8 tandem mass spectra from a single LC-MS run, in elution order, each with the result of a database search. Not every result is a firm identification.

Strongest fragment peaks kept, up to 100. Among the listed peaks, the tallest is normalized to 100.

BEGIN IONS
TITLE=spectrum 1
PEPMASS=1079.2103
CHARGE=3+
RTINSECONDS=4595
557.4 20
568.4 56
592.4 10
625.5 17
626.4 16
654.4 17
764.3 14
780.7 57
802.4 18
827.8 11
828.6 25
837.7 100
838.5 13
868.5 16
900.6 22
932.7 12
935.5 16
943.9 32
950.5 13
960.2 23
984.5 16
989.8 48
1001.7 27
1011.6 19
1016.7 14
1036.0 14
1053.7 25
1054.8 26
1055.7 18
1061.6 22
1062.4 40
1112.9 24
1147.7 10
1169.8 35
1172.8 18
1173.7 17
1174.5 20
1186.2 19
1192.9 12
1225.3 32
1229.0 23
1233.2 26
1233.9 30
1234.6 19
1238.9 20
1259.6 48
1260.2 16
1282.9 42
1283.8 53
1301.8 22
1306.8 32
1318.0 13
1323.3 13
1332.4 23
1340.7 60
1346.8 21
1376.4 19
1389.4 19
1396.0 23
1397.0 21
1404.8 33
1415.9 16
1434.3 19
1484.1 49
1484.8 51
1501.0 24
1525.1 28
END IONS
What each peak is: -
Candidate: not identified
Measured neutral mass: 3234.609 Da

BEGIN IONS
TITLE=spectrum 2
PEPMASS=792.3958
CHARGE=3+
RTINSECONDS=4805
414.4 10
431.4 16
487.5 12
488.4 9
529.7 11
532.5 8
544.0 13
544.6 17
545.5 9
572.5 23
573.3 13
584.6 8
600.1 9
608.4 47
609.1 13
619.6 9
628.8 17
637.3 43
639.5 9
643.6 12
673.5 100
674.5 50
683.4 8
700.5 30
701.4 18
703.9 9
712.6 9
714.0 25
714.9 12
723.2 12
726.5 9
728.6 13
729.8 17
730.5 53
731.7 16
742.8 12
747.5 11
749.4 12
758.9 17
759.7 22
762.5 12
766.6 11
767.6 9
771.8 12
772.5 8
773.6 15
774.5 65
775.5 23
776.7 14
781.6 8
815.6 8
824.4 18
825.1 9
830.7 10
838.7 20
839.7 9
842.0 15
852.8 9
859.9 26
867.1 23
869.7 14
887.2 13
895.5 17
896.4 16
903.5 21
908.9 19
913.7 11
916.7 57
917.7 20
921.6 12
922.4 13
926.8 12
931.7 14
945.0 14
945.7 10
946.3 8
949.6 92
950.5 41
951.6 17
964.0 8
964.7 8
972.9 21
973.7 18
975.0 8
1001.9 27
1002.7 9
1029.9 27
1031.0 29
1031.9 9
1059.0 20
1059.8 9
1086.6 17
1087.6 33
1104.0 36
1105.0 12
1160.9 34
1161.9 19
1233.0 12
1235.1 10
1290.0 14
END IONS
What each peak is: 487.5 [y4+] | 643.6 [y6+ +GV] | 730.5 [y7+ +S] | 972.9 [y9+ +IE] | 1160.9 [y10+ +M[Carbamidomethyl]] | 1290.0 [y11+ +E] | 714.0 [y12++ +H] | 673.5 [b6+] | 949.6 [b8+ +LY] | 1086.6 [b9+ +H] | 608.4 [b10++ +E] | 867.1 [b14++] | 895.5 [b15++ +G] | 945.0 [b16++ +V] | 1001.9 [b17++ +I] | 674.5 [b6+ isotope] | 731.7 [y7+ isotope] | 950.5 [b8+ isotope] | 1161.9 [y10+ isotope]
Candidate: TREGNDLYHEM[Carbamidomethyl]IESGVINLK
Confidence: very low
Alternatives: TREGNDLYHEMIE[Carbamidomethyl]SGVINLK [very low]; TREGNDLYHE[Carbamidomethyl]MIESGVINLK [very low]; TREGNDLYH[Carbamidomethyl]EMIESGVINLK [very low]
Localization is not certain.
Measured neutral mass: 2374.166 Da

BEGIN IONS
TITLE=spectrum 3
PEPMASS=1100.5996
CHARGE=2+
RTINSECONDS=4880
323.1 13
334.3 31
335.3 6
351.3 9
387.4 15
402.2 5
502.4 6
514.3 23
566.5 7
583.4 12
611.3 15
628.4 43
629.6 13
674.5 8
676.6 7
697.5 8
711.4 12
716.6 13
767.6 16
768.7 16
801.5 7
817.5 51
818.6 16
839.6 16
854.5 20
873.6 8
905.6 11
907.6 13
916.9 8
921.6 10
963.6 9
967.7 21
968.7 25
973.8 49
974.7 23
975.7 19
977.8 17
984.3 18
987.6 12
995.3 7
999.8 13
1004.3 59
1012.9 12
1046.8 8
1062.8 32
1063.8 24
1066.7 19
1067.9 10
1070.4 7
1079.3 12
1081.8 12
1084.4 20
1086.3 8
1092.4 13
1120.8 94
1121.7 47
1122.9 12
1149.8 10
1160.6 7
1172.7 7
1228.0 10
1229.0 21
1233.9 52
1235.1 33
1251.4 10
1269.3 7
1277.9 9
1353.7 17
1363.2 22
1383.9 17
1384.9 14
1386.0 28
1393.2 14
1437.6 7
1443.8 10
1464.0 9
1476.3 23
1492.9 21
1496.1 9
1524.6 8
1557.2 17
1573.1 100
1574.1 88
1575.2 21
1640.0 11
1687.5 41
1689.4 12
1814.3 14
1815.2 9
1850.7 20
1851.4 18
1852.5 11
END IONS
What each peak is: 387.4 [y3+ +IVR] | 502.4 [y4+ +D] | 716.6 [y6+ +TL] | 817.5 [y7+ +T] | 973.8 [y9+ +GV] | 1120.8 [y10+ +F] | 1233.9 [y11+ +I] | 1573.1 [y14+ +PNK] | 351.3 [b3+ +[Carbamidomethyl]-HGV] | 628.4 [b5+ +YN] | 839.6 [b7+ +PN] | 967.7 [b8+ +K] | 1383.9 [b12+] | 907.6 [b16++] | 611.3 [b5-NH3+] | 1062.8 [b9-H2O+] | 697.5 [a6+] | 629.6 [b5+ isotope] | 818.6 [y7+ isotope] | 974.7 [y9+ isotope] | 1063.8 [b9-H2O+ isotope] | 1121.7 [y10+ isotope] | 1384.9 [b12+ isotope] | 1574.1 [y14+ isotope]
Candidate: [Carbamidomethyl]-HGVYNPNKIFGVTTLDIVR
Confidence: very low
Alternatives: H[Carbamidomethyl]GVYNPNKIFGVTTLDIVR [very low]
Localization is not certain.
Measured neutral mass: 2199.185 Da

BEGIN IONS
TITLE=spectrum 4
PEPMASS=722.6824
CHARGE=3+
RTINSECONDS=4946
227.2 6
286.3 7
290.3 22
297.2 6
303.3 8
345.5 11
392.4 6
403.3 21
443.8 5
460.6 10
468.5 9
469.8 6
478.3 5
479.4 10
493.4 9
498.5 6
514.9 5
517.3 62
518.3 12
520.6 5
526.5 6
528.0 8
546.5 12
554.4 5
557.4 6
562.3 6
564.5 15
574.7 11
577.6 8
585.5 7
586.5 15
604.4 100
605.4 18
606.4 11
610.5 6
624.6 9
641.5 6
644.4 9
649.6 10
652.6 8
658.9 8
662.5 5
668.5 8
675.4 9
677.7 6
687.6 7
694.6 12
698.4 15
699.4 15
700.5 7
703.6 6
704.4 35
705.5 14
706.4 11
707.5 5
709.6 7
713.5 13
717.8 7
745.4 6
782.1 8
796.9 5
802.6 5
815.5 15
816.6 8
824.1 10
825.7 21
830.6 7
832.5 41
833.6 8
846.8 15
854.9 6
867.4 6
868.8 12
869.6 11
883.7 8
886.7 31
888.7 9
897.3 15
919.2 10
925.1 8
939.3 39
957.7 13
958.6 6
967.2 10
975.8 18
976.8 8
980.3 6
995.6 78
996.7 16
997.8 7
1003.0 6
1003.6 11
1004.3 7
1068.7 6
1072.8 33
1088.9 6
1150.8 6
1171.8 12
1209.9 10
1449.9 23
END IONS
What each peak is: 290.3 [y2+ +DR] | 403.3 [y3+ +I] | 517.3 [y4+ +N] | 604.4 [y5+ +S] | 832.5 [y7+ +DI] | 995.6 [y8+ +Y] | 498.5 [y8++] | 919.2 [y17++] | 886.7 [b10+] | 443.8 [b10++] | 957.7 [b11+ +A] | 479.4 [b11++] | 1072.8 [b12+ +D] | 1171.8 [b13+ +V] | 1449.9 [b15+ +YD] | 782.1 [b16++ +I] | 825.7 [b17++ +S] | 939.3 [b19++ +NI] | 815.5 [y7-NH3+] | 967.2 [y19-H2O++] | 698.4 [b8-H2O+] | 586.5 [b13++ or y5-H2O+] | 699.4 [y6-H2O+ or b8-NH3+] | 518.3 [y4+ isotope] | 833.6 [y7+ isotope] | 958.6 [b11+ isotope]
Candidate: [Carbamidomethyl]-GTGGVDTAAVADVYDISNIDR
Confidence: low
Alternatives: GTGGVD[Carbamidomethyl]TAAVADVYDISNIDR [very low]
Localization is not certain.
Measured neutral mass: 2165.025 Da

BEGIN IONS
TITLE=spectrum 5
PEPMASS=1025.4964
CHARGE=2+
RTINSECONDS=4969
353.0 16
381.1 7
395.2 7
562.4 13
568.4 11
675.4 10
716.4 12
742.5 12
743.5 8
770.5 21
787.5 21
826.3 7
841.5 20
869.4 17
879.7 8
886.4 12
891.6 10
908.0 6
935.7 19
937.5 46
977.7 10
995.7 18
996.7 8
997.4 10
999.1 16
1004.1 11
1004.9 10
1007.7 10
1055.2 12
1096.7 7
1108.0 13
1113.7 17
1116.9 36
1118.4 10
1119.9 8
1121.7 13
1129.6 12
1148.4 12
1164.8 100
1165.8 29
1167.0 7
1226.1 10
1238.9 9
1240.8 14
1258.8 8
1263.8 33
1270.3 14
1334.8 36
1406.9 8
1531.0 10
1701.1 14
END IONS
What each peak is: 562.4 [y5+] | 675.4 [y6+ +I] | 937.5 [y8+ +FD] | 1164.8 [y11+ +GAV] | 1263.8 [y12+ +V] | 1334.8 [y13+ +A] | 716.4 [b8+] | 787.5 [b9+ +A] | 1113.7 [b13+] | 770.5 [b9-NH3+] | 1096.7 [b13-NH3+] | 1165.8 [y11+ isotope]
Candidate: [Carbamidomethyl]-GTGGVDTAAVGAVFDISNADR
Confidence: very low
Alternatives: GTGGVD[Carbamidomethyl]TAAVGAVFDISNADR [very low]
Localization is not certain.
Measured neutral mass: 2048.978 Da

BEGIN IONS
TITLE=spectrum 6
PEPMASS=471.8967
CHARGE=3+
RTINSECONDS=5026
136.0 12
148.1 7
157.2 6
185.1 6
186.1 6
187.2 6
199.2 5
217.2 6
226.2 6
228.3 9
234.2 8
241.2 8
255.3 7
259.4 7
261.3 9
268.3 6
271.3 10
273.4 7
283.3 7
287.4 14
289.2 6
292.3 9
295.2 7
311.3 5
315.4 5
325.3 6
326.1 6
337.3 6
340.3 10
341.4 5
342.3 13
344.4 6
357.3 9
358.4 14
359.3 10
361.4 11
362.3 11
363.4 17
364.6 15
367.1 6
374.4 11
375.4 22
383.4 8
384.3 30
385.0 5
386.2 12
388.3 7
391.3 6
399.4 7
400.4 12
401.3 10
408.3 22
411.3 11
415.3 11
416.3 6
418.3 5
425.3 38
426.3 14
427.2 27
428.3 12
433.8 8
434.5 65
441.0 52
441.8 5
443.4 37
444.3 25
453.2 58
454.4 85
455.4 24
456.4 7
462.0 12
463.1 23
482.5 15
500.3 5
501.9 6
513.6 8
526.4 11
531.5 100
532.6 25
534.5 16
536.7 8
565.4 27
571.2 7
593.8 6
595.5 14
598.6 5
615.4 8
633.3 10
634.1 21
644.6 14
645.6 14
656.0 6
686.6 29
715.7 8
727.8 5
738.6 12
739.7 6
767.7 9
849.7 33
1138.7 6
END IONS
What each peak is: 148.1 [y1+ +E] | 363.4 [y3+ +SK] | 434.5 [y4+ +A] | 565.4 [y5+ +M] | 400.4 [y7++ +AY] | 199.2 [b2+ +VV] | 615.4 [b5+ +DLM[Carbamidomethyl]] | 686.6 [b6+ +A] | 849.7 [b7+ +Y] | 425.3 [b7++] | 526.4 [b9++ +MA] | 1138.7 [b10+ +S] | 634.1 [b11++ +K] | 259.4 [y2-NH3+]
Candidate: VVDLM[Carbamidomethyl]AYMASKE
Confidence: medium
Alternatives: -
Measured neutral mass: 1412.668 Da

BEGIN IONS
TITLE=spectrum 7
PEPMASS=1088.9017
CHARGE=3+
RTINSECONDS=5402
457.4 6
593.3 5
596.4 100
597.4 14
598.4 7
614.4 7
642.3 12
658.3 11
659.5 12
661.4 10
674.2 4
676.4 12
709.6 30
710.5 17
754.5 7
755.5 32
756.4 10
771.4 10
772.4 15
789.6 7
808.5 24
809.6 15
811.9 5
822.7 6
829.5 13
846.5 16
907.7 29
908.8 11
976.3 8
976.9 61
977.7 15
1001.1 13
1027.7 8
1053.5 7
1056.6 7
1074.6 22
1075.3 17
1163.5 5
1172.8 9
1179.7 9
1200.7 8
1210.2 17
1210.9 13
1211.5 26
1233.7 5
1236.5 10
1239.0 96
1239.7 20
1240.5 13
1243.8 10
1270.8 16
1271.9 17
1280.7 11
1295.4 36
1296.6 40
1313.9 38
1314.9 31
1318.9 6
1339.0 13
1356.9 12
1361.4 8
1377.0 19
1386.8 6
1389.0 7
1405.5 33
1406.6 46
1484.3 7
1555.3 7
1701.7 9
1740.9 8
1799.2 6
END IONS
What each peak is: 596.4 [y6+] | 709.6 [y7+ +I] | 808.5 [y8+ +V] | 907.7 [y9+ +V] | 1339.0 [y13+] | 976.9 [y18++] | 1210.2 [y22++] | 1239.0 [y23++ +G] | 1295.4 [y24++ +L] | 1377.0 [y25++ +Y] | 1405.5 [y26++ +G] | 676.4 [b6+] | 789.6 [b7+ +L] | 846.5 [b8+ +G] | 1200.7 [b11+ +PEQ] | 1313.9 [b12+ +L] | 1799.2 [b16+] | 1179.7 [b21++] | 658.3 [b6-H2O+] | 659.5 [b6-NH3+] | 771.4 [b7-H2O+] | 772.4 [b7-NH3+] | 829.5 [b8-NH3+] | 1172.8 [a11+] | 597.4 [y6+ isotope] | 710.5 [y7+ isotope] | 809.6 [y8+ isotope] | 908.8 [y9+ isotope] | 1314.9 [b12+ isotope]
Candidate: [Carbamyl]-ANVKGYLGPEQLPDC[Carbamidomethyl]LKGC[Carbamidomethyl]DVVVIPAGVPR
Confidence: very low
Alternatives: ANVK[Carbamyl]GYLGPEQLPDC[Carbamidomethyl]LKGC[Carbamidomethyl]DVVVIPAGVPR [very low]
Localization is not certain.
Measured neutral mass: 3263.683 Da

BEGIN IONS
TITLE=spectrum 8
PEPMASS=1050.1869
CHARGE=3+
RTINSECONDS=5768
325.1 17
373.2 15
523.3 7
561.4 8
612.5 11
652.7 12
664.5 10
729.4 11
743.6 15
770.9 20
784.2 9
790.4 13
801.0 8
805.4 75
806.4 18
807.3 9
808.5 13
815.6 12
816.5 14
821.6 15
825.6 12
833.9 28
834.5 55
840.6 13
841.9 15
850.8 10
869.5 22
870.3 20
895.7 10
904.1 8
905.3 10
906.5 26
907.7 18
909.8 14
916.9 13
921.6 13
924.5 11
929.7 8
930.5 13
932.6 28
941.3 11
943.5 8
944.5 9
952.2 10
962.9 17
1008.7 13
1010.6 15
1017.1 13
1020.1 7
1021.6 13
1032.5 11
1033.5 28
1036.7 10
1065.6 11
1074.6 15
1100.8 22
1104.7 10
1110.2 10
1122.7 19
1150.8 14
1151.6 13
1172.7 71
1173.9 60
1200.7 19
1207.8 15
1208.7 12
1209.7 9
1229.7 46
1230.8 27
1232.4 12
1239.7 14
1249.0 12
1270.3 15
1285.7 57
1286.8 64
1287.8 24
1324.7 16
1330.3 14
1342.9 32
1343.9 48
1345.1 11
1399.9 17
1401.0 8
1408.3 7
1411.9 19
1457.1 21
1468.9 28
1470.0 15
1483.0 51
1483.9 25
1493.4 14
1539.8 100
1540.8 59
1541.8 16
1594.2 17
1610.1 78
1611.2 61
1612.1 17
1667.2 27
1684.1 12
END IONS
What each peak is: -
Candidate: no peptide assigned
Measured neutral mass: 3147.539 Da

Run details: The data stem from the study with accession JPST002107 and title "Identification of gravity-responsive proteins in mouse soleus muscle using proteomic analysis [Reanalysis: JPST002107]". Origin (species): Mus musculus. Proteomic study of mouse soleus muscle under altered gravity (spaceflight, hypergravity and hindlimb unloading) to find gravity-responsive proteins linked to muscle and bone loss. Muscles from male C57BL/6J mice were analysed against matched controls, and soluble and insoluble protein fractions appear to have been measured separately. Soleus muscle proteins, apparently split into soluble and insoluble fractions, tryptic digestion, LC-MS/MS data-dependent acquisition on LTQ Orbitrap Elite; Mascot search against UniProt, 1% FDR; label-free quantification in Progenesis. Recorded for this sample: strain: C57BL/6J; material: soleus muscle; treatment: spaceflight. Proteins were cut into peptides with trypsin. MS used: LTQ Orbitrap Elite. MS2 resolution: low (0.5 m/z tolerance).